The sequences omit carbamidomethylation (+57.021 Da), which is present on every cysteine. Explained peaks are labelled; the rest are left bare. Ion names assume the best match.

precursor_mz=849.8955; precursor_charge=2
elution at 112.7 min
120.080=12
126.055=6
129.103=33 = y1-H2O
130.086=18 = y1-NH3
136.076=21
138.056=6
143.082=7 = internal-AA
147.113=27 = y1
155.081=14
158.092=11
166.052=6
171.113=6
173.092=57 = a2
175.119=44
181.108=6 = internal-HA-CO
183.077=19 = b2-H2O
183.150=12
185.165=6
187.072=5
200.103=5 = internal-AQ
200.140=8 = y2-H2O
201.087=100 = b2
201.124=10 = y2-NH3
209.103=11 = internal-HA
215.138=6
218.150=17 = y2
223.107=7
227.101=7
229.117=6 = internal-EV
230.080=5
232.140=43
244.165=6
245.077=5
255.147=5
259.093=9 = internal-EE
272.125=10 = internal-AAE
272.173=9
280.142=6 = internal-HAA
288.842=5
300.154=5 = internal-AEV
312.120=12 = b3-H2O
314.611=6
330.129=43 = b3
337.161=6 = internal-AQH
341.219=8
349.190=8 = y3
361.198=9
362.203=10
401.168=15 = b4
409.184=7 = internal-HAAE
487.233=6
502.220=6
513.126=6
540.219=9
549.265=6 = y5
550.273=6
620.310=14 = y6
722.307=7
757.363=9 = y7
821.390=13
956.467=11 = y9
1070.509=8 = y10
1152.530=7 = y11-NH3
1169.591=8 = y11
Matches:
1. AEEAEVNAQHAAEMAK: 99%
Modified residues: none
Precursor error: +5.0 ppm
Backbone bonds with an ion: 12 of 15
Specificity: one end was not made by the enzyme

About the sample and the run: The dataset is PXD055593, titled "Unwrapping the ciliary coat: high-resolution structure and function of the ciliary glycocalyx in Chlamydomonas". The material is from Chlamydomonas reinhardtii. Recorded for this sample: strain: M32; genotype: wild type; material: isolated cilia. Enzyme: trypsin. These are HCD spectra acquired on Q Exactive HF.